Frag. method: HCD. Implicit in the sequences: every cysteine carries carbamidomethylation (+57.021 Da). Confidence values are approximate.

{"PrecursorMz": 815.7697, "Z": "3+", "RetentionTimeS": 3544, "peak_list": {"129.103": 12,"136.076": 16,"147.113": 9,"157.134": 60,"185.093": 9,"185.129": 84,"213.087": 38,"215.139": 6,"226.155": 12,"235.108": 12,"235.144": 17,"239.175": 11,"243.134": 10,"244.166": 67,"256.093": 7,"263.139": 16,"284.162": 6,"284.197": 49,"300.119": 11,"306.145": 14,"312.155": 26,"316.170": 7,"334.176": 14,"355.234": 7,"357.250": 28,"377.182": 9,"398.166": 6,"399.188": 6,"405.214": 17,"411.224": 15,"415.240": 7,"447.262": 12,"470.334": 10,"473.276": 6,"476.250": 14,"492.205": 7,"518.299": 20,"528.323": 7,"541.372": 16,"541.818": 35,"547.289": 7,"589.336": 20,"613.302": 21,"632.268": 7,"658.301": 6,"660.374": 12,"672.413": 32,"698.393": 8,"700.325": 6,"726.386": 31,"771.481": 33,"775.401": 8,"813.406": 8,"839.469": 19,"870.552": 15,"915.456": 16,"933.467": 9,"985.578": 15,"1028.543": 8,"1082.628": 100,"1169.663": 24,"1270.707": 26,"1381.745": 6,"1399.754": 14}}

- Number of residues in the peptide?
  A total of 24 residues.

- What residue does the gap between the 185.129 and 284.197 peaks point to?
  The spacing comes out at 99.068. That corresponds to valine (V), residue mass 99.068.

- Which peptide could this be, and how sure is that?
  AIVYAAADGTLETSPDVVMALLPK - 99%

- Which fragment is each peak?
  y1-H2O at 129.103, imm Y at 136.076, y1 at 147.113, a2 at 157.134, int SP at 185.093, b2 at 185.129, int PD at 213.087, int TL at 215.139, y2-H2O at 226.155, int YA at 235.108, int VY-CO at 235.144, int LE at 243.134, y2 at 244.166, int VY at 263.139, b3 at 284.197, int SPD at 300.119, int YAA at 306.145, int PDV at 312.155, int MAL at 316.170, int VYA at 334.176, y3 at 357.250, int YAAA at 377.182, int SPDV at 399.188, int VYAA at 405.214, int PDVV at 411.224, int VMAL at 415.240, b4 at 447.262, y4 at 470.334, b5 at 518.299, y5 at 541.372, y10(2+) at 541.818, b6 at 589.336, int PDVVMA at 613.302, b7 at 660.374, y6 at 672.413, y7 at 771.481, b8 at 775.401, y8 at 870.552, b10-H2O at 915.456, b10 at 933.467, y9 at 985.578, b11-H2O at 1028.543, y10 at 1082.628, y11 at 1169.663, y12 at 1270.707, y13-H2O at 1381.745, y13 at 1399.754

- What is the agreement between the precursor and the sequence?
  The calculated m/z comes out at 815.7697, for an error of 0.0 ppm.

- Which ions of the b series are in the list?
  b2, b3, b4, b5, b6, b7, b8 and b10.

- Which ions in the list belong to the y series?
  y1, y2, y3, y4, y5, y6, y7, y8, y9, y10, y11, y12 and y13.